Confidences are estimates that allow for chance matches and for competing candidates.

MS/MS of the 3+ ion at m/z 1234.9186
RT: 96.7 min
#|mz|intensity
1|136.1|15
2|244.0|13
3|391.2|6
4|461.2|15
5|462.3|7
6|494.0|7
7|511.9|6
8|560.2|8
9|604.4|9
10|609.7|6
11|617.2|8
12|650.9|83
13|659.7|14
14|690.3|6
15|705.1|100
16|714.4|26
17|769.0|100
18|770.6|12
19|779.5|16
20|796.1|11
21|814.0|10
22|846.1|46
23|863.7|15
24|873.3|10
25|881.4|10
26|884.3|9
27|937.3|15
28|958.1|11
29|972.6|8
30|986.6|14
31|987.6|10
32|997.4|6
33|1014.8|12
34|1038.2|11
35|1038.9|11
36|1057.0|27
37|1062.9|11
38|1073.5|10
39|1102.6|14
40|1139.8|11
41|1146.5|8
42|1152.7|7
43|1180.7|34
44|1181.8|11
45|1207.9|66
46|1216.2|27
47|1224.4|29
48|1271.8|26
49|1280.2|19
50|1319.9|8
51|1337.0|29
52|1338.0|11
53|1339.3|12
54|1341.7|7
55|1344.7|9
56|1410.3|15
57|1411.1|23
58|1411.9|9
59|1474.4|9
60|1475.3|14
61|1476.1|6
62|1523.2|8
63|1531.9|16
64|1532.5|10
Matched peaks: 461.2 (y4+), 560.2 (y5+), 986.6 (y9+), 937.3 (y17++), 972.6 (y18++), 1038.2 (y19++), 1102.6 (y20++), 1180.7 (y22++), 1216.2 (y23++), 1280.2 (y24++), 1337.0 (y25++), 1410.3 (y26++), 1531.9 (y28++), 884.3 (b7+), 1341.7 (y12-NH3+), 136.1 (Imm-Y), 987.6 (y9+ M+1)
Proposed peptide: YSQDFNEFLQAGVEMAGQSQNKEDQAQVVSNLK
Match confidence: secure
Alternative assignments: none found
Chemical formula: C158H244N44O57S; Calculated mass: 3701.7268 Da; Precursor error: +1.9 ppm; Matched intensity: 23%; Cleavages seen: 13 of 32; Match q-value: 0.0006; Observed mass: 3701.734 Da

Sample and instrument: Species sampled: Xenopus laevis. Conditions of this sample: material: egg extract; extract: biotinylated H3.3 N-terminal tail peptide pull-down, streptavidin beads. Digestion protease: trypsin. Instrument: Orbitrap Fusion (fragmentation by HCD). Fragments were measured at unit resolution, so match them within 0.5 m/z.